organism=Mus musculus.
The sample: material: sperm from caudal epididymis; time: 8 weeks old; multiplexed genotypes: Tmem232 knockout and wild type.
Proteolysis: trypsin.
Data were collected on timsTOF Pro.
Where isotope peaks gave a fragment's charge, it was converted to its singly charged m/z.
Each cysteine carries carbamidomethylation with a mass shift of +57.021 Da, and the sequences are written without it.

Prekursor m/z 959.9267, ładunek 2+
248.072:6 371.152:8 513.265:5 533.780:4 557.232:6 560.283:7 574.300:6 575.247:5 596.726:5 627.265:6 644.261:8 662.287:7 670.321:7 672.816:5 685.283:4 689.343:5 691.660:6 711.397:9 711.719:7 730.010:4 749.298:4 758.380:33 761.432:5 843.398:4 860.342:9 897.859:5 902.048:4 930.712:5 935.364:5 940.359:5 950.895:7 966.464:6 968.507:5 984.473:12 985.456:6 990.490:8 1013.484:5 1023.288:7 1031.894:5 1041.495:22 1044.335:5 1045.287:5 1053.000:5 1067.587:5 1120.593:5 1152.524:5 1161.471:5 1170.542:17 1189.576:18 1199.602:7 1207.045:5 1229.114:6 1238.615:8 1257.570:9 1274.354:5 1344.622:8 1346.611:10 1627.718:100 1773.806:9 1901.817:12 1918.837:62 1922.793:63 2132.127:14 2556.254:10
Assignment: SGFPDASSEGPEPTQGEAR
Posterior probability: 0.90
Modifications: none
Elemental formula: C79H119N23O33
Share of listed intensity explained: 49%
Backbone bonds with an ion: 8 of 18
Protein: Caveolae-associated protein 1 (Cavin1, O54724)
Residues: 14-32
Organism: Mus musculus
Measured neutral mass: 1917.839 Da
Specificity: one end was not made by the enzyme
Order taken from the database: S1-F3, P4-A6, P11-E12, P13-T14, Q15-R19
Fragment matches: 557.23 is b6-H2O, 560.28 is y5, 575.25 is b6, 644.26 is b7-H2O, 662.29 is b7, 672.82 is y13^2+, 758.38 is y7, 860.34 is b9-H2O, 935.36 is b10, 966.46 is y9-H2O, 984.47 is y9, 1041.50 is y10, 1152.52 is y11-H2O, 1161.47 is b12, 1170.54 is y11, 1257.57 is y12, 1344.62 is y13, 1627.72 is y16, 1918.84 is parent